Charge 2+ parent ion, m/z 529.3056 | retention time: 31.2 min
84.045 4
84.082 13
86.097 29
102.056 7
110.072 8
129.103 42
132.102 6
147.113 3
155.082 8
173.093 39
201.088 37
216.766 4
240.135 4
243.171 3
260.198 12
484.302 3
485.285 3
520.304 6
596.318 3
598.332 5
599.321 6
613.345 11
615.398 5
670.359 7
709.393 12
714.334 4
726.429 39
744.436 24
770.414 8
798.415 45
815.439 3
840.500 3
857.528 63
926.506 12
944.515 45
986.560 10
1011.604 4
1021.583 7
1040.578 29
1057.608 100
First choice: AELERAQKI
Estimated probability: 99%
Modified residues: none
Molecular formula: C45H80N14O15
Mass error: +3.7 ppm
Explained intensity: 71%
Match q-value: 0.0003
From protein: Centrosomal protein of 89 kDa (CEP89, Q96ST8)
Residues: 568-576
Organism: Homo sapiens
Neutral mass: 1056.597 Da
Assigned peaks: 84.045 -> immonium E-H2O, 84.082 -> immonium K-NH3, 86.097 -> immonium L/I, 102.056 -> immonium E, 132.102 -> y1, 173.093 -> a2, 201.088 -> b2, 243.171 -> y2-NH3, 260.198 -> y2, 484.302 -> int(RAQK), 520.304 -> prec-H2O 2+, 599.321 -> b5, 615.398 -> y5, 670.359 -> b6, 726.429 -> y6-H2O, 744.436 -> y6, 770.414 -> a7, 798.415 -> b7, 840.500 -> y7-NH3, 857.528 -> y7, 926.506 -> b8, 986.560 -> y8, 1057.608 -> prec

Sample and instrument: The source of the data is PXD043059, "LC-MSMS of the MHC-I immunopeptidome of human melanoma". The origin of the sample is Homo sapiens. The peptides were analyzed without enzymatic digestion. Instrument: orbitrap.